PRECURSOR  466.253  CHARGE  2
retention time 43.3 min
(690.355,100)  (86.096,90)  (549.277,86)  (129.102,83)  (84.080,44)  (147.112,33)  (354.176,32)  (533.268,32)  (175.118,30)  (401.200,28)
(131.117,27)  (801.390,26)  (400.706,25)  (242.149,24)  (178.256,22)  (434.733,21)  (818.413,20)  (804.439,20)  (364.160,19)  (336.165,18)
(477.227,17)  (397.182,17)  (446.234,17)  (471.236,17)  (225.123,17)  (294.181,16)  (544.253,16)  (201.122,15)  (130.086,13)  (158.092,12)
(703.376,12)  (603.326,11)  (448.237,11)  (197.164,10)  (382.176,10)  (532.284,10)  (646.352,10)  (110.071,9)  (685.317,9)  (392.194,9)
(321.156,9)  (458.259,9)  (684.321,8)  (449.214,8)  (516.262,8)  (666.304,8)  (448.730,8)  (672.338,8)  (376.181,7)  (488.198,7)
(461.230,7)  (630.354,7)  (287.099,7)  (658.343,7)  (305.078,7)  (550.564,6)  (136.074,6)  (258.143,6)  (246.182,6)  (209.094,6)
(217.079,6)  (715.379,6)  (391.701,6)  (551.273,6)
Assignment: IQSATHFK (confidence 99%)
Modified residues: none | Elemental formula: C42H66N12O12 | Calculated monoisotopic mass: 930.4923 Da | Bond coverage: 6 of 7 | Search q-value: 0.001
Peaks accounted for: 147.112 y1 | 294.181 y2 | 532.284 y4 | 603.326 y5 | 690.355 y6 | 818.413 y7 | 242.149 b2 | 129.102 y1-H2O | 130.086 y1-NH3 | 672.338 y6-H2O | 801.390 y7-NH3 | 400.706 y7-H2O^2 | 401.200 y7-NH3^2 | 225.123 b2-NH3 | 397.182 SATH internal | 84.080 Imm-K-NH3 | 86.096 Imm-L/I | 110.071 Imm-H

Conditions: Recorded for this sample: organism: Saccharomyces cerevisiae. Proteolysis was carried out with trypsin. Fragmentation technique: HCD.